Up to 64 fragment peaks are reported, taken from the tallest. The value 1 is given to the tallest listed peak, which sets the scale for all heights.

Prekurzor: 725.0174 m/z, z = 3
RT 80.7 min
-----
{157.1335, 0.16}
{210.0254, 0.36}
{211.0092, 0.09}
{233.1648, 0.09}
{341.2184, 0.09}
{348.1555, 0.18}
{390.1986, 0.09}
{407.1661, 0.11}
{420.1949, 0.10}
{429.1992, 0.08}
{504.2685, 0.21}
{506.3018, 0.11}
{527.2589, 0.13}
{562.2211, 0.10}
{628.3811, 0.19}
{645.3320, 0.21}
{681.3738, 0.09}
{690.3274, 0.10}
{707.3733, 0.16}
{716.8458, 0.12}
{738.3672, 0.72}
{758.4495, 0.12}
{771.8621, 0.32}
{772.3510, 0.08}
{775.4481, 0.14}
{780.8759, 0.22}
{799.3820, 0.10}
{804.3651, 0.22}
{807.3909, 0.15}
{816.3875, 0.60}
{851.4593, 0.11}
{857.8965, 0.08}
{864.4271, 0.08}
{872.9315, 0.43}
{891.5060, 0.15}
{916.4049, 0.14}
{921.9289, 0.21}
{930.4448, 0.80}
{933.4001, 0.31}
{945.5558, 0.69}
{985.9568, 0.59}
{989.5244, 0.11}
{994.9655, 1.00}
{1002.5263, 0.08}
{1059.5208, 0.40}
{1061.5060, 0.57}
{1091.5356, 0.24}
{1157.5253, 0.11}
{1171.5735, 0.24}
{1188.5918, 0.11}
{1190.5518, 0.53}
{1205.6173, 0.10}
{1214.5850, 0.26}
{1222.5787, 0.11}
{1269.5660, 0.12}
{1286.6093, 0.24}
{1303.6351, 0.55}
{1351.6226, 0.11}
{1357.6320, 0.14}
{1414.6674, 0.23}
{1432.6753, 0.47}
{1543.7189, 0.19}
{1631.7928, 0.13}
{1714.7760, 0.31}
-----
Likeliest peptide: ALEDLAQELEKENYHDQK
Estimated confidence: very strong
Modified residues: none | Chemical formula: C93H145N25O35 | Calculated monoisotopic mass: 2172.0335 Da | Intensity explained: 56% | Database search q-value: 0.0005 | Protein: Spectrin beta chain, erythrocytic (SPTB, P11277) | Protein's organism: Homo sapiens | Stretches of unproven order: A1-L2, D16-K18
Peak annotations:
y3 390.20
y4 527.26
y5 690.33
y6 804.37
y7 933.40
y8 1061.51
y9 1190.55
y10 1303.64
y11 1432.68
y11^2+ 716.85
y12^2+ 780.88
y13 1631.79
y13^2+ 816.39
y14^2+ 872.93
y15^2+ 930.44
y16^2+ 994.97
b4 429.20
y10-NH3 1286.61
y11-H2O 1414.67
y12-NH3 1543.72
y12-H2O^2+ 771.86
y12-NH3^2+ 772.35
y13-H2O^2+ 807.39
y14-NH3^2+ 864.43
y15-NH3^2+ 921.93
y16-H2O^2+ 985.96
a2 157.13

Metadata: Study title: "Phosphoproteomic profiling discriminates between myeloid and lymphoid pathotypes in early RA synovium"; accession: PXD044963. Species: Homo sapiens. Sample details: material: synovial tissue biopsy; clinical group: rheumatoid arthritis, myeloid pathotype; treatment: none (treatment-naive); extract: total proteome. Protease for the digest: trypsin. The peptides were measured on Q Exactive.